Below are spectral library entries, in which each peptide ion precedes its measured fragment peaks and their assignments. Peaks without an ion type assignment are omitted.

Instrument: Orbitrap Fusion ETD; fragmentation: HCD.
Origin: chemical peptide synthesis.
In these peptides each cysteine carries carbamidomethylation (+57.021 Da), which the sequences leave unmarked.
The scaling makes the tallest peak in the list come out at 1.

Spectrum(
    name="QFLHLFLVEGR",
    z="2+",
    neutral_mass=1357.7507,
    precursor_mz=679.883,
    productMz=np.array([110.071, 120.081, 175.119, 215.113, 223.155, 232.140, 233.164, 248.139, 251.150, 258.123, 261.159, 276.134, 361.181, 364.233, 371.208, 372.193, 389.217, 398.217, 460.250, 485.776, 498.283, 508.265, 509.250, 511.303, 526.278, 542.317, 573.334, 611.366, 615.854, 621.349, 622.334, 639.361, 670.877, 671.370, 720.402, 768.414, 769.401, 786.422, 833.487, 882.480, 899.511, 970.546, 981.556, 1083.630, 1110.604]),
    rel=np.array([0.10, 0.03, 0.04, 0.02, 0.05, 0.17, 0.01, 0.09, 0.10, 0.11, 0.01, 0.12, 0.07, 0.02, 0.07, 0.02, 0.08, 0.03, 0.08, 0.27, 0.02, 0.07, 0.18, 0.02, 0.05, 0.10, 0.16, 0.03, 0.06, 0.03, 0.09, 0.04, 0.92, 1.00, 0.56, 0.02, 0.05, 0.02, 0.51, 0.03, 0.02, 0.42, 0.03, 0.20, 0.02]),
    assignment=["imm. H", "imm. F", "y1", "y2-NH3", "int. LH-CO", "y2", "int. FL-CO", "a2", "int. LH", "b2-H2O", "int. FL", "b2", "y3", "int. LHL", "b3-H2O", "b3-NH3", "b3", "int. FLH", "y4", "y8++", "a4", "b4-H2O", "b4-NH3", "int. FLHL", "b4", "y9++", "y5", "a5", "y10++", "b5-H2O", "b5-NH3", "b5", "precursor-H2O++", "precursor-NH3++", "y6", "b6-H2O", "b6-NH3", "b6", "y7", "b7-NH3", "b7", "y8", "b8-NH3", "y9", "b9-NH3"]
)
Estimated probability: 0.99

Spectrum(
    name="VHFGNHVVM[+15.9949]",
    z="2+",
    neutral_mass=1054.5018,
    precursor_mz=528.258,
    productMz=np.array([110.071, 120.080, 166.053, 201.123, 209.139, 237.134, 265.121, 309.130, 346.666, 364.189, 384.201, 396.201, 408.198, 445.734, 446.723, 456.198, 478.723, 496.260, 501.246, 519.256, 519.751, 538.240, 555.267, 664.328, 672.312, 692.325, 755.383, 763.398, 774.372, 791.394, 802.358, 819.381, 890.453, 956.437]),
    rel=np.array([0.17, 0.05, 0.27, 0.09, 0.23, 1.00, 0.57, 0.05, 0.58, 0.04, 0.21, 0.54, 0.10, 0.20, 0.08, 0.12, 0.64, 0.10, 0.06, 0.14, 0.08, 0.02, 0.39, 0.13, 0.17, 0.52, 0.15, 0.12, 0.02, 0.32, 0.05, 0.77, 0.10, 0.02]),
    assignment=["imm. H", "imm. F", "y1", "y2-CH4SO", "a2", "b2", "y2", "int. GNH", "b6++", "y3", "b3", "b7++", "int. GNHV", "b8++", "y8-CH4SO++", "int. HFGN", "y8++", "precursor-CH4SO++", "y4", "precursor-H2O++", "precursor-H2O++ iso1", "b5-NH3", "b5", "a6", "y6", "b6", "y7-CH4SO", "a7", "b7-NH3", "b7", "y7-NH3", "y7", "b8", "y8"]
)
Estimated probability: 0.99

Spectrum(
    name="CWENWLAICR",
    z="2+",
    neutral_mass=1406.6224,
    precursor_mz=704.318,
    productMz=np.array([133.043, 159.092, 175.119, 319.121, 335.149, 347.116, 448.232, 476.162, 519.270, 590.196, 632.354, 695.316, 695.809, 696.302, 776.284, 818.433, 915.449, 932.475, 1044.496, 1061.517]),
    rel=np.array([0.16, 0.05, 0.22, 0.84, 0.35, 0.36, 0.29, 0.17, 0.84, 0.05, 0.85, 0.20, 0.31, 0.05, 0.06, 0.40, 0.04, 0.66, 0.12, 1.00]),
    assignment=["a1", "imm. W", "y1", "a2", "y2", "b2", "y3", "b3", "y4", "b4", "y5", "precursor-H2O++", "precursor-NH3++", "precursor-NH3++ iso1", "b5", "y6", "y7-NH3", "y7", "y8-NH3", "y8"]
)
Estimated probability: 0.99